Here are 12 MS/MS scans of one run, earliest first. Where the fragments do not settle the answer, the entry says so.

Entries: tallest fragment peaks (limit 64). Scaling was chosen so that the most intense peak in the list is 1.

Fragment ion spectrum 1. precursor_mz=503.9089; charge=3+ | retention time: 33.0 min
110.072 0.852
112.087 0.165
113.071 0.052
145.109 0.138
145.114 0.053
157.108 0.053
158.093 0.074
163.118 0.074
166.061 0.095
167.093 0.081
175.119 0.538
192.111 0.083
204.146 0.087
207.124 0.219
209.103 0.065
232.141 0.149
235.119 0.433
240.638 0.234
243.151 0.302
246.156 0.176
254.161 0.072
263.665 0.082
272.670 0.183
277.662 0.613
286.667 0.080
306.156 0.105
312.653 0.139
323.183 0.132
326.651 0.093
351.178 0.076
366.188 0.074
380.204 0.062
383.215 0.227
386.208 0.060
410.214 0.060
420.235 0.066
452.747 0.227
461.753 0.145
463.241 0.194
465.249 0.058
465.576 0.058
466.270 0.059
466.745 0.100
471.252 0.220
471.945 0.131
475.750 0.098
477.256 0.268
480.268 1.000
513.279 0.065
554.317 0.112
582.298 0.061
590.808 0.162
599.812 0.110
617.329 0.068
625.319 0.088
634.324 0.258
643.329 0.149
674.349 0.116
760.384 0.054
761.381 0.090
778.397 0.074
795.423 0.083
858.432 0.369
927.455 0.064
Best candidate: [+144.1021]-SPRS[+79.9663]PSGHPHAR (99%)
Molecular formula: C57[13C]3H97N23[15N]O20P; Bonds covered: 10 of 11; Residues the ladder does not order: P2-R3
Identified fragments: 175.12 is y1+, 246.16 is y2+, 383.22 is y3+, 192.11 is y3++, 480.27 is y4+, 240.64 is y4++, 617.33 is y5+, 674.35 is y6+, 761.38 is y7+, 858.43 is y8+, 232.14 is b1+, 243.15 is b3++, 326.65 is b4++, 157.11 is y1-H2O+, 158.09 is y1-NH3+, 366.19 is y3-NH3+, 463.24 is y4-NH3+, 927.46 is y9-H3PO4+, 590.81 is y11-H3PO4++, 554.32 is b4-H3PO4+, 277.66 is b4-H3PO4++, 795.42 is b7-H3PO4+, 466.75 is b8-H3PO4++, 204.15 is a1+, 471.25 is precursor-H3PO4+++, 207.12 is int HP-CO, 209.10 is int HA, 235.12 is int HP, 254.16 is int PR, 306.16 is int PHA, 110.07 is imm(H), 112.09 is imm(R-NH3), 145.11 is tag ion

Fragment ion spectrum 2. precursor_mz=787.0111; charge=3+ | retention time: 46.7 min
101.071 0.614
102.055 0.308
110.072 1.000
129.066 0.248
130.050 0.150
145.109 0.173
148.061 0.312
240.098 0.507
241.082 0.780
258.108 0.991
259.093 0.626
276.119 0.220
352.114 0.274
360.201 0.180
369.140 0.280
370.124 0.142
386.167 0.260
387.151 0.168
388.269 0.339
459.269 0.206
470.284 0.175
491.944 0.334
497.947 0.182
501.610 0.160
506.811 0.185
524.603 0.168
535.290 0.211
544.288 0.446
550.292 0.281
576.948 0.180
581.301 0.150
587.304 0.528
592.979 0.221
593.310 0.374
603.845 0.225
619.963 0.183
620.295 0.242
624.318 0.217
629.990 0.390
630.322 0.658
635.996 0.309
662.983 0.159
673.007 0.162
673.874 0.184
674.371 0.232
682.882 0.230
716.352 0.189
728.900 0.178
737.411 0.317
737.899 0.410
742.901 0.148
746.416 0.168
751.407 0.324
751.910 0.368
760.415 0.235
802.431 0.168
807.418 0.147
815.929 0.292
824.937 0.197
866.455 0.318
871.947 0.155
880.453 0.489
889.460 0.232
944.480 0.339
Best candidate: [+144.1021]-SQVVRS[+79.9663]RTPSAS[+79.9663]HEEQQE (35%); alternatively [+144.1021]-SQVVRS[+79.9663]RT[+79.9663]PSASHEEQQE (25%); alternatively [+144.1021]-SQVVRS[+79.9663]RTPS[+79.9663]ASHEEQQE (20%)
Localization is not certain.
Identified fragments, taking the likeliest candidate: 148.06 is y1+, 276.12 is y2+, 360.20 is b2+, 459.27 is b3+, 130.05 is y1-H2O+, 258.11 is y2-H2O+, 259.09 is y2-NH3+, 386.17 is y3-H2O+, 387.15 is y3-NH3+, 470.28 is b7-H3PO4++, 101.07 is imm(Q), 102.06 is imm(E), 110.07 is imm(H), 145.11 is tag ion

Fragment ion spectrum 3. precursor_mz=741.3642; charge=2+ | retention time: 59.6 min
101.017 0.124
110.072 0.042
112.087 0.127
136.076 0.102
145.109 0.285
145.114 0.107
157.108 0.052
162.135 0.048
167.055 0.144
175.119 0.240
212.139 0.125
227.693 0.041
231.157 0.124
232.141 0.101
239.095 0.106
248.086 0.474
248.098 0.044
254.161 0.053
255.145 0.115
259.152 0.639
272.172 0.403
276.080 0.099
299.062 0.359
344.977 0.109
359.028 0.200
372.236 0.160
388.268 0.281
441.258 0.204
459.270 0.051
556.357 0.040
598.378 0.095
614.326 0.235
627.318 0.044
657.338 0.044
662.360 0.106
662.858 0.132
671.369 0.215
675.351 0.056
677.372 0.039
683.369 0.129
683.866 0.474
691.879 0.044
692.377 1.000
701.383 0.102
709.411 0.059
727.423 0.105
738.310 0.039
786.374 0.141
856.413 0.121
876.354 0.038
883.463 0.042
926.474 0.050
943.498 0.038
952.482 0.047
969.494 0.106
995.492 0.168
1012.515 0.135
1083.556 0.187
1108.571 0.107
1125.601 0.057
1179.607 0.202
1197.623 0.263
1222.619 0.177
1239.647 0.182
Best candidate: [+144.1021]-NLS[+79.9663]SEEVARPR (70%); alternatively [+144.1021]-NLSS[+79.9663]EEVARPR (25%)
Localization is not certain.
Identified fragments, taking the likeliest candidate: 175.12 is y1+, 272.17 is y2+, 598.38 is y5+, 727.42 is y6+, 943.50 is y8+, 259.15 is b1+, 372.24 is b2+, 157.11 is y1-H2O+, 254.16 is y2-H2O+, 255.15 is y2-NH3+, 709.41 is y6-H2O+, 926.47 is y8-NH3+, 1012.52 is y9-H3PO4+, 1125.60 is y10-H3PO4+, 441.26 is b3-H3PO4+, 657.34 is b5-H3PO4+, 786.37 is b6-H3PO4+, 231.16 is a1+, 692.38 is precursor-H3PO4++, 112.09 is imm(R-NH3), 145.11 is tag ion

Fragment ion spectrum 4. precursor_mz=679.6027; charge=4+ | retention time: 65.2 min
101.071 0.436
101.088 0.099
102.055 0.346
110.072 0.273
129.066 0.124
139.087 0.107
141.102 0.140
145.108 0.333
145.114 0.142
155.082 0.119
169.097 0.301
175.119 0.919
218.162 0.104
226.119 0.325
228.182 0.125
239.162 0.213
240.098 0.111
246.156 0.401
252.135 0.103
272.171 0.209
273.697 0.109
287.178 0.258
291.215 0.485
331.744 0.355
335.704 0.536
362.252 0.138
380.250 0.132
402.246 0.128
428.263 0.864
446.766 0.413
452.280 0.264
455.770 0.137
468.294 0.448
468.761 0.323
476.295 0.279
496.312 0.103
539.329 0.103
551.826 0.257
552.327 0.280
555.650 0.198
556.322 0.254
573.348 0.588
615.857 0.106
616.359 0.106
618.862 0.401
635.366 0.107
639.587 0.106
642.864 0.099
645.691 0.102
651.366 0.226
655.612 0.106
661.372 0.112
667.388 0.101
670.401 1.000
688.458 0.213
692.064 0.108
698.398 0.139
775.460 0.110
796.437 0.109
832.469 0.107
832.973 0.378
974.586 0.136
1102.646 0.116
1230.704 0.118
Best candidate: [+144.1021]-K[+144.1021]SLAASGAQQPDS[+79.9663]PGGPQPPGQK[+144.1021] (90%)
Molecular formula: C105[13C]9H188N32[15N]3O39P; Bonds covered: 10 of 22; Residues the ladder does not order: K1-A4, S6-G7, P11-Q18, G21-Q22
Identified fragments: 291.22 is y1+, 476.30 is y3+, 573.35 is y4+, 287.18 is y4++, 670.40 is y5+, 335.70 is y5++, 688.46 is b4+, 380.25 is b5++, 452.28 is b7++, 974.59 is b8+, 1102.65 is b9+, 551.83 is b9++, 1230.70 is b10+, 615.86 is b10++, 402.25 is y2-NH3+, 556.32 is y4-NH3+, 252.14 is int PPG, 101.07 is imm(Q), 145.11 is tag ion, 552.33 is b9++ 13C, 616.36 is b10++ 13C

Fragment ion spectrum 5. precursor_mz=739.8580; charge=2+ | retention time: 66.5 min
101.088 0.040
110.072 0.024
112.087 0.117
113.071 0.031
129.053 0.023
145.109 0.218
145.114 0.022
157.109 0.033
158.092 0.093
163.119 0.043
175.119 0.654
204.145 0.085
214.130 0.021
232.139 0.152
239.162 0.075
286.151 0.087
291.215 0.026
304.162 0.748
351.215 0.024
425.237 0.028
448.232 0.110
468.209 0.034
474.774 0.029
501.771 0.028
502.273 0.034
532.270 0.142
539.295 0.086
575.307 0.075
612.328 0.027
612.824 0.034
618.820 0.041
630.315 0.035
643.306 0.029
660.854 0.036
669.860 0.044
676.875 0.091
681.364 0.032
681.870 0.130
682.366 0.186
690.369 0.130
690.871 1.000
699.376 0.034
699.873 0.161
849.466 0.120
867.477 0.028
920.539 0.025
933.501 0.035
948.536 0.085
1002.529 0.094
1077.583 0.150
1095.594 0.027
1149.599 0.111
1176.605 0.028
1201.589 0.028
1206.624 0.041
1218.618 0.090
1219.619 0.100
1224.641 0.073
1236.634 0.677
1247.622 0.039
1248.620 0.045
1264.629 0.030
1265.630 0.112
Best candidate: [+144.1021]-SFS[+79.9663]K[+144.1021]EVEER (99%)
Molecular formula: C55[13C]6H100N15[15N]2O23P; Bonds covered: 5 of 8; Residues the ladder does not order: F2-S3, K4-E5, V6-E7
Identified fragments: 175.12 is y1+, 304.16 is y2+, 532.27 is y4+, 933.50 is y6+, 232.14 is b1+, 157.11 is y1-H2O+, 158.09 is y1-NH3+, 286.15 is y2-H2O+, 643.31 is y5-H2O+, 1002.53 is y7-H3PO4+, 501.77 is y7-H3PO4++, 1149.60 is y8-H3PO4+, 575.31 is y8-H3PO4++, 448.23 is b3-H3PO4+, 849.47 is b5-H3PO4+, 425.24 is b5-H3PO4++, 948.54 is b6-H3PO4+, 474.77 is b6-H3PO4++, 1077.58 is b7-H3PO4+, 539.30 is b7-H3PO4++, 1206.62 is b8-H3PO4+, 204.15 is a1+, 351.22 is a2+, 690.87 is precursor-H3PO4++, 112.09 is imm(R-NH3), 145.11 is tag ion, 502.27 is y7-H3PO4++ 13C

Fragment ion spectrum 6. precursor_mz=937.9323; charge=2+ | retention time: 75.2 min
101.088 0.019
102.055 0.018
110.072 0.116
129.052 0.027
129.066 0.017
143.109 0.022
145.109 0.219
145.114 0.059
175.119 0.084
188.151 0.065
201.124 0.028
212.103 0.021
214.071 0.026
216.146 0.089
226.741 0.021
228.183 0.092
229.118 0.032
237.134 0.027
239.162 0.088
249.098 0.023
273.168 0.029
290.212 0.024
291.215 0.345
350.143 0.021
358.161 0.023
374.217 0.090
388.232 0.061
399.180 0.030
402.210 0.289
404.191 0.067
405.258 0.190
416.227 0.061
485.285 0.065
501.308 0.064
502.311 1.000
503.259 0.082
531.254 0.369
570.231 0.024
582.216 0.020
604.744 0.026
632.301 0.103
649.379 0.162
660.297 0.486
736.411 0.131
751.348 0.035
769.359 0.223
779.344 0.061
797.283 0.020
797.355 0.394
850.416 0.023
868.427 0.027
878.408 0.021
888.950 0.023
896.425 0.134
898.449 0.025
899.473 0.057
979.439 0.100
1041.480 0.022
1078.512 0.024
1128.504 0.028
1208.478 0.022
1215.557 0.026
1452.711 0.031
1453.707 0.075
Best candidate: [+144.1021]-AGEEEHVY[+79.9663]SFPNK[+144.1021] (98%)
Molecular formula: C75[13C]6H120N19[15N]2O28P; Bonds covered: 12 of 12; Residues the ladder does not order: none
Identified fragments: 291.22 is y1+, 405.26 is y2+, 502.31 is y3+, 649.38 is y4+, 736.41 is y5+, 979.44 is y6+, 1078.51 is y7+, 216.15 is b1+, 273.17 is b2+, 402.21 is b3+, 531.25 is b4+, 660.30 is b5+, 797.36 is b6+, 399.18 is b6++, 896.43 is b7+, 570.23 is b8++, 388.23 is y2-NH3+, 485.29 is y3-NH3+, 779.34 is b6-H2O+, 878.41 is b7-H2O+, 1208.48 is b9-H2O+, 604.74 is b9-H2O++, 188.15 is a1+, 374.22 is a3+, 503.26 is a4+, 632.30 is a5+, 769.36 is a6+, 868.43 is a7+, 888.95 is precursor-H3PO4++, 212.10 is int PN, 237.13 is int HV, 102.06 is imm(E), 110.07 is imm(H), 145.11 is tag ion

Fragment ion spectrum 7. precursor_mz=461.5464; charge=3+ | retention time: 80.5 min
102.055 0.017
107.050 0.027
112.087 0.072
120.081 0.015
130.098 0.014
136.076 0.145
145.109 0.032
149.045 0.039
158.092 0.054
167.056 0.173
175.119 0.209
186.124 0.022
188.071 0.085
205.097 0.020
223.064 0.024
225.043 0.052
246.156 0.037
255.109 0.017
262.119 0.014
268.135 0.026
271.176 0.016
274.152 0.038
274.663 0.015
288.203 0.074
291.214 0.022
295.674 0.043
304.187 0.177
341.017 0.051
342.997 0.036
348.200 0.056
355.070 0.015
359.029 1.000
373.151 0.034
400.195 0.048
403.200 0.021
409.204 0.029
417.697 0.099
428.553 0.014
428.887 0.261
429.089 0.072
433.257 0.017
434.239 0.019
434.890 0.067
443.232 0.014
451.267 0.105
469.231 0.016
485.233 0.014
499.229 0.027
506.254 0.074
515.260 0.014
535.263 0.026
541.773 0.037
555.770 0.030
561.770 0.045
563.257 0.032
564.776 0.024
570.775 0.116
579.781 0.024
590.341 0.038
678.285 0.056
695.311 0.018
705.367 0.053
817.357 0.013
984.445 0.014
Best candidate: [+144.1021]-EGS[+79.9663]YDRYLR (99%)
Molecular formula: C54[13C]3H88N16[15N]O21P; Bonds covered: 6 of 8; Residues the ladder does not order: G2-S3, Y4-D5
Identified fragments: 175.12 is y1+, 288.20 is y2+, 451.27 is y3+, 304.19 is y4++, 443.23 is y6++, 274.15 is b1+, 158.09 is y1-NH3+, 271.18 is y2-NH3+, 433.26 is y3-H2O+, 434.24 is y3-NH3+, 590.34 is y4-NH3+, 295.67 is y4-NH3++, 705.37 is y5-NH3+, 506.25 is y8-H3PO4++, 400.20 is b3-H3PO4+, 563.26 is b4-H3PO4+, 678.29 is b5-H3PO4+, 417.70 is b6-H3PO4++, 499.23 is b7-H3PO4++, 555.77 is b8-H3PO4++, 246.16 is a1+, 428.89 is precursor-H3PO4+++, 102.06 is imm(E), 112.09 is imm(R-NH3), 136.08 is imm(Y), 145.11 is tag ion

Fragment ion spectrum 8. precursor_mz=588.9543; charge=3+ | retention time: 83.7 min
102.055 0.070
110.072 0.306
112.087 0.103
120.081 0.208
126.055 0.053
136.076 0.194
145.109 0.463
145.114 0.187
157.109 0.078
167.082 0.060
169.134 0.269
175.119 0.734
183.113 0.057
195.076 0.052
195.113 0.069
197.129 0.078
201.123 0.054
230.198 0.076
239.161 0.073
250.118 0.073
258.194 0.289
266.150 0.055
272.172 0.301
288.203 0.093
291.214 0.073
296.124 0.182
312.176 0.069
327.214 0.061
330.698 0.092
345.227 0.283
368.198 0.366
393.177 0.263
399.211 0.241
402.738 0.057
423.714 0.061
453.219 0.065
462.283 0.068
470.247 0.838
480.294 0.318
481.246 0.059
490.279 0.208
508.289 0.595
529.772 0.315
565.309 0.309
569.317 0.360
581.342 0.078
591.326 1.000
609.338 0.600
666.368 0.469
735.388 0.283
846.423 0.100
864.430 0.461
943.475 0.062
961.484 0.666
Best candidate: [+144.1021]-ISYTPPES[+79.9663]PVASHR (99%)
Molecular formula: C72[13C]3H118N20[15N]O26P; Bonds covered: 10 of 13; Residues the ladder does not order: P5-S8
Identified fragments: 175.12 is y1+, 312.18 is y2+, 399.21 is y3+, 470.25 is y4+, 569.32 is y5+, 666.37 is y6+, 258.19 is b1+, 345.23 is b2+, 508.29 is b3+, 609.34 is b4+, 157.11 is y1-H2O+, 453.22 is y4-NH3+, 735.39 is y7-H3PO4+, 368.20 is y7-H3PO4++, 864.43 is y8-H3PO4+, 961.48 is y9-H3PO4+, 481.25 is y9-H3PO4++, 529.77 is y10-H3PO4++, 327.21 is b2-H2O+, 490.28 is b3-H2O+, 591.33 is b4-H2O+, 230.20 is a1+, 480.29 is a3+, 581.34 is a4+, 169.13 is int PV-CO, 195.11 is int PP, 197.13 is int PV, 102.06 is imm(E), 110.07 is imm(H), 112.09 is imm(R-NH3), 136.08 is imm(Y), 145.11 is tag ion

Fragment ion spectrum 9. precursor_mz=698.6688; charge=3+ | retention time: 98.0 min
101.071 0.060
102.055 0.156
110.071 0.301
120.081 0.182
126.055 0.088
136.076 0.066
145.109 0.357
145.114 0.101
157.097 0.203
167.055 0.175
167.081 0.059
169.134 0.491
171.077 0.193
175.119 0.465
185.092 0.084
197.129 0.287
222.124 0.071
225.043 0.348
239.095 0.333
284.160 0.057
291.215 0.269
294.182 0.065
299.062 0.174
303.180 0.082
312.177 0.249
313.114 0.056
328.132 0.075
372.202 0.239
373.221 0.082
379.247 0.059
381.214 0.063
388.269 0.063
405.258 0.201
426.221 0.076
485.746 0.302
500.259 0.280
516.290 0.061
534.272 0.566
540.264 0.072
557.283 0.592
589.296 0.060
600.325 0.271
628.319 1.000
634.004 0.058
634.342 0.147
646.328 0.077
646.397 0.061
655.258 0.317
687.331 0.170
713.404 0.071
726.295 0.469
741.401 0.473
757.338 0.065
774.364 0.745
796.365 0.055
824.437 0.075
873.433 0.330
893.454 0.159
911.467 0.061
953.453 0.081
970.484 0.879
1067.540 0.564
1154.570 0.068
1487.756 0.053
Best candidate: [+144.1021]-SAS[+79.9663]QGALTSPPVSFNNHR (95%)
Molecular formula: C83[13C]3H137N27[15N]O31P; Bonds covered: 14 of 17; Residues the ladder does not order: S1-A2, S3-G5
Identified fragments: 175.12 is y1+, 312.18 is y2+, 426.22 is y3+, 540.26 is y4+, 687.33 is y5+, 774.36 is y6+, 873.43 is y7+, 970.48 is y8+, 485.75 is y8++, 1067.54 is y9+, 534.27 is y9++, 1154.57 is y10+, 628.32 is y11++, 303.18 is b2+, 655.26 is b5+, 726.30 is b6+, 757.34 is y6-NH3+, 953.45 is y8-NH3+, 372.20 is b3-H3PO4+, 500.26 is b4-H3PO4+, 557.28 is b5-H3PO4+, 741.40 is b7-H3PO4+, 157.10 is int SP-CO, 167.08 is int SP-H2O, 169.13 is int PV-CO, 185.09 is int SP, 197.13 is int PV, 284.16 is int PVS, 294.18 is int PPV, 381.21 is int SPPV, 101.07 is imm(Q), 110.07 is imm(H), 120.08 is imm(F), 145.11 is tag ion

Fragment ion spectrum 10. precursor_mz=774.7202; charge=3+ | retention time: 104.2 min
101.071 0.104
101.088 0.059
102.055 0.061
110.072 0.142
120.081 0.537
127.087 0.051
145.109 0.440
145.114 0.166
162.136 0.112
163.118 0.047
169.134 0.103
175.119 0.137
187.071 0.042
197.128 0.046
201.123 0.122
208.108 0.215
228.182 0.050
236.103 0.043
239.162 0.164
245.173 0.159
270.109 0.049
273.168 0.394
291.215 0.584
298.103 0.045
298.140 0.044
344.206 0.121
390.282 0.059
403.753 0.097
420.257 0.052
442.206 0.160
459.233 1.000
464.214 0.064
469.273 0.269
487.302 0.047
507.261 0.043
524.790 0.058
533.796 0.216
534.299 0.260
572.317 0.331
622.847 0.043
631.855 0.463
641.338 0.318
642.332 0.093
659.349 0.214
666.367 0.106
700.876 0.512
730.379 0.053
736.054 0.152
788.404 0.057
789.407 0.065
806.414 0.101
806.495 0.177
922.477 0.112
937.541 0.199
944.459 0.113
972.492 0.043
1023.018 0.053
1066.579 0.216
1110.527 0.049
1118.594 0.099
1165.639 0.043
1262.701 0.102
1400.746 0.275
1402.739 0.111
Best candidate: [+144.1021]-QADLSFSS[+79.9663]PVEMK[+144.1021]NEK[+144.1021] (95%)
Molecular formula: C89[13C]9H161N23[15N]3O34PS; Bonds covered: 14 of 15; Residues the ladder does not order: S7-S8
Identified fragments: 291.22 is y1+, 420.26 is y2+, 534.30 is y3+, 806.50 is y4+, 403.75 is y4++, 937.54 is y5+, 469.27 is y5++, 1066.58 is y6+, 533.80 is y6++, 1165.64 is y7+, 1262.70 is y8+, 631.86 is y8++, 273.17 is b1+, 344.21 is b2+, 459.23 is b3+, 572.32 is b4+, 659.35 is b5+, 806.41 is b6+, 524.79 is y6-H2O++, 622.85 is y8-H2O++, 666.37 is y9-H3PO4++, 442.21 is b3-NH3+, 641.34 is b5-H2O+, 788.40 is b6-H2O+, 245.17 is a1+, 169.13 is int PV-CO, 187.07 is int AD, 197.13 is int PV, 201.12 is int LS, 101.07 is imm(Q), 102.06 is imm(E), 120.08 is imm(F), 145.11 is tag ion

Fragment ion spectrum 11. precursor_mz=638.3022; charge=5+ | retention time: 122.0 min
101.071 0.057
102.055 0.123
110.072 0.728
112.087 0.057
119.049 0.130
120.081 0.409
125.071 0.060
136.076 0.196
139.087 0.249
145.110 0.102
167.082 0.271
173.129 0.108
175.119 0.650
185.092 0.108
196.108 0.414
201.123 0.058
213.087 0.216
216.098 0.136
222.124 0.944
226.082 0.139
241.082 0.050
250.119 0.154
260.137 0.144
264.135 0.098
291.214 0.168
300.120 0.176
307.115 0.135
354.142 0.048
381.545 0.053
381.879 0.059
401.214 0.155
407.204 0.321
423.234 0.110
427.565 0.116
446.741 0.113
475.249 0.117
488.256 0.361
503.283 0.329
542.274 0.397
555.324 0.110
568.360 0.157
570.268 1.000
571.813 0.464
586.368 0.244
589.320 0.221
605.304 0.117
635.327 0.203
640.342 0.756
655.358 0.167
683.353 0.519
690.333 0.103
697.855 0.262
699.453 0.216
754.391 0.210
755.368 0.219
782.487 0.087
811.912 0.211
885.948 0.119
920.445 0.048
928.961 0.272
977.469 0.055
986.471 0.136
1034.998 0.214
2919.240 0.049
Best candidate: [+144.1021]-DFYLATS[+79.9663]PPDSFLDDHHLTRPHPER (90%); alternatively [+144.1021]-DFYLAT[+79.9663]SPPDSFLDDHHLTRPHPER (10%)
Localization is not certain.
Molecular formula: C137[13C]3H204N38[15N]O45P; Bonds covered: 18 of 24; Residues the ladder does not order: T6-P8, S11-F12, T19-R20, P21-H22, P23-E24
Identified fragments, taking the likeliest candidate: 175.12 is y1+, 401.21 is y3+, 635.33 is y5+, 446.74 is y7++, 503.28 is y8++, 571.81 is y9++, 381.55 is y9+++, 640.34 is y10++, 697.86 is y11++, 755.37 is y12++, 811.91 is y13++, 928.96 is y15++, 986.47 is y16++, 1035.00 is y17++, 690.33 is y17+++, 260.14 is b1+, 407.20 is b2+, 570.27 is b3+, 683.35 is b4+, 754.39 is b5+, 920.45 is y15-NH3++, 977.47 is y16-H2O++, 542.27 is a3+, 655.36 is a4+, 185.09 is int PD-CO, 213.09 is int PD, 300.12 is int PDS, 102.06 is imm(E), 110.07 is imm(H), 112.09 is imm(R-NH3), 120.08 is imm(F), 136.08 is imm(Y), 145.11 is tag ion, 381.88 is y9+++ 13C

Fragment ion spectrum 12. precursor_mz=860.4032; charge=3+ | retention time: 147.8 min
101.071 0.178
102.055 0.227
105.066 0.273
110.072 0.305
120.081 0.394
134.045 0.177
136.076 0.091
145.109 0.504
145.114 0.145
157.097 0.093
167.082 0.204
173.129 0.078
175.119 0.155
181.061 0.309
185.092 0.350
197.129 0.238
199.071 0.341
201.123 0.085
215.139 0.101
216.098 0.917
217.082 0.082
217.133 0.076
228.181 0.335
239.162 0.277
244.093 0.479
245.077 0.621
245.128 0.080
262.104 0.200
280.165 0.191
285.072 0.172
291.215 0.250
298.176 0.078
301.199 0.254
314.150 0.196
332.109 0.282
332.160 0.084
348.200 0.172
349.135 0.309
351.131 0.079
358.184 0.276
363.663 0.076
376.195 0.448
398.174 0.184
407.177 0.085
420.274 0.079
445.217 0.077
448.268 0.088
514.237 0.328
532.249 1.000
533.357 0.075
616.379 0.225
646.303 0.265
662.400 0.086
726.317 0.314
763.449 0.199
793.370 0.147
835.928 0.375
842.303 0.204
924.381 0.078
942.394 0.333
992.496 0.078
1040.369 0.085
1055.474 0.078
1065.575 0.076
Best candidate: [+144.1021]-SGSSS[+79.9663]PDSEITELK[+144.1021]FPSISQD (60%); alternatively [+144.1021]-SGSS[+79.9663]SPDSEITELK[+144.1021]FPSISQD (30%)
Localization is not certain.
Identified fragments, taking the likeliest candidate: 134.05 is y1+, 262.10 is y2+, 349.14 is y3+, 646.30 is y6+, 793.37 is y7+, 1065.58 is y8+, 376.20 is b3+, 842.30 is b7+, 244.09 is y2-H2O+, 245.08 is y2-NH3+, 332.11 is y3-NH3+, 358.18 is b3-H2O+, 445.22 is b4-H2O+, 532.25 is b5-H3PO4+, 1040.37 is b9-H2O+, 348.20 is a3+, 280.17 is int PSI-H2O, 298.18 is int PSI, 314.15 is int FPS-H2O, 332.16 is int FPS, 533.36 is int LK[+144.1021]F, 616.38 is int TELK[+144.1021], 662.40 is int ELK[+144.1021]F, 101.07 is imm(Q), 102.06 is imm(E), 120.08 is imm(F), 145.11 is tag ion

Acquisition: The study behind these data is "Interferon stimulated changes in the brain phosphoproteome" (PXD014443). Organism of origin: Mus musculus. Recorded for this sample: material: primary astrocytes; extract: singly phosphorylated peptides; fraction: 2. Enzymatic digestion was performed using trypsin. Measured on Q Exactive.